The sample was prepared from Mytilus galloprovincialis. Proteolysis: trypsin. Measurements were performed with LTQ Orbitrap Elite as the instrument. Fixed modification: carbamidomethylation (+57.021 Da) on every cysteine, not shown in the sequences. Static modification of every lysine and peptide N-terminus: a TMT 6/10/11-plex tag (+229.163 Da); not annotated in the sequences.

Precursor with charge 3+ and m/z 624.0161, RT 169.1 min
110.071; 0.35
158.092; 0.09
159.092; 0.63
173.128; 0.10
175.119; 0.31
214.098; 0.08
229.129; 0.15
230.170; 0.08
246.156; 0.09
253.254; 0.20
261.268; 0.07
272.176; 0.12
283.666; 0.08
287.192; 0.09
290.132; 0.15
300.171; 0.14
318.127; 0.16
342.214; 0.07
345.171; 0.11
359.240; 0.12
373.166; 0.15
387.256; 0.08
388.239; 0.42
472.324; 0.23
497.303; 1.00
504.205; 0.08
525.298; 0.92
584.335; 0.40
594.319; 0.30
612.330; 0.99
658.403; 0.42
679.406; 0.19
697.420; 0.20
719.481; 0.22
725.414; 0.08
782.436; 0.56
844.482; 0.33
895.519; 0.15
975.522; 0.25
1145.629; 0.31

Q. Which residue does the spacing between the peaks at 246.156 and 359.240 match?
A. For a gap of 113.084, the match is leucine or isoleucine (L/I), with residue mass 113.084.

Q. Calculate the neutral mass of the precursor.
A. By the relation M = (m/z − 1.00728) × 3, M is 1869.026 Da.

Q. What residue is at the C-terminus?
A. Arginine, i.e. R.

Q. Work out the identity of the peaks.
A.
175.119	y1 +R
246.156	y2 +A
359.240	y3 +L
472.324	y4 +L
658.403	y5 +W
844.482	y6 +W
975.522	y7 +M
1145.629	y9 +GL
287.192	b1 +G
388.239	b2 +T
525.298	b3 +H
612.330	b4 +S
725.414	b5 +I
782.436	b6 +G
895.519	b7 +L
158.092	y1-NH3
229.129	y2-NH3
342.214	y3-NH3
594.319	b4-H2O
497.303	a3
584.335	a4
697.420	a5
272.176	int. WL-CO
290.132	int. MW-CO
300.171	int. WL
318.127	int. MW
345.171	int. WW-CO
373.166	int. WW
504.205	int. MWW
110.071	immonium H
159.092	immonium W
230.170	tag ion

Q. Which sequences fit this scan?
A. GTHSIGLMWWLLAR, 99%

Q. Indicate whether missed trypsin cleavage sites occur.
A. No missed sites.

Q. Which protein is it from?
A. Small ribosomal subunit protein uS2 (MGAL_10B014739, A0A8B6EKC0), residues 167 to 180.

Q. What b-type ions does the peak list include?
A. b1, b2, b3, b4, b5, b6 and b7.